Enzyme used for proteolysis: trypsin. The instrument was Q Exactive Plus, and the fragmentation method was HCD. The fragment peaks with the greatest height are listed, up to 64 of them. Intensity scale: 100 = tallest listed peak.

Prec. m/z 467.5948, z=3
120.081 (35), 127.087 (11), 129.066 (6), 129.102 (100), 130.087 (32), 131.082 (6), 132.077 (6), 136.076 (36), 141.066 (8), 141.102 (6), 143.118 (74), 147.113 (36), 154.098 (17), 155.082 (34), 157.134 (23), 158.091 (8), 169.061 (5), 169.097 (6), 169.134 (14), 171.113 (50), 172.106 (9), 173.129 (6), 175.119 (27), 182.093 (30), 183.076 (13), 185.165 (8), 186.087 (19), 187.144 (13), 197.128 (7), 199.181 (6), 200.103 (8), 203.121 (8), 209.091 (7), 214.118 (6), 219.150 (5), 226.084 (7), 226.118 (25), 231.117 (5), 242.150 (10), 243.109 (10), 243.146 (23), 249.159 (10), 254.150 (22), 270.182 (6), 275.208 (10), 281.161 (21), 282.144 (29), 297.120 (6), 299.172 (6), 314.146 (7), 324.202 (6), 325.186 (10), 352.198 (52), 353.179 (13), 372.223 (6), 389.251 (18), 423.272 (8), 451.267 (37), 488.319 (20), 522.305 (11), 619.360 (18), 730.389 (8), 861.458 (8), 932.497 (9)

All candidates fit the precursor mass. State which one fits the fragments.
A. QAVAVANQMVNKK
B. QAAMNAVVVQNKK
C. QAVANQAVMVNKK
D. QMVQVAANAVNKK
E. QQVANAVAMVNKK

QAVAVANQMVNKK, listed as A. How many b and y ions match? 9 for A, 4 for B, 7 for C, 4 for D and 5 for E.

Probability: 0.99
Peaks accounted for: 129.102 = y1-H2O | 352.198 = b4-H2O | 451.267 = b5-H2O | 147.113 = y1 | 130.087 = y1-NH3 | 182.093 = b2-H2O | 282.144 = b3-NH3 | 281.161 = b3-H2O | 488.319 = y4 | 389.251 = y3 | 619.360 = y5 | 353.179 = b4-NH3 | 183.076 = b2-NH3 | 522.305 = b6-H2O | 242.150 = int AVA | 275.208 = y2 | 932.497 = y8 | 172.106 = a2 | 861.458 = y7 | 730.389 = y6-NH3 | 200.103 = b2 | 314.146 = int ANQ | 372.223 = y3-NH3 | 270.182 = int VAV | 299.172 = b3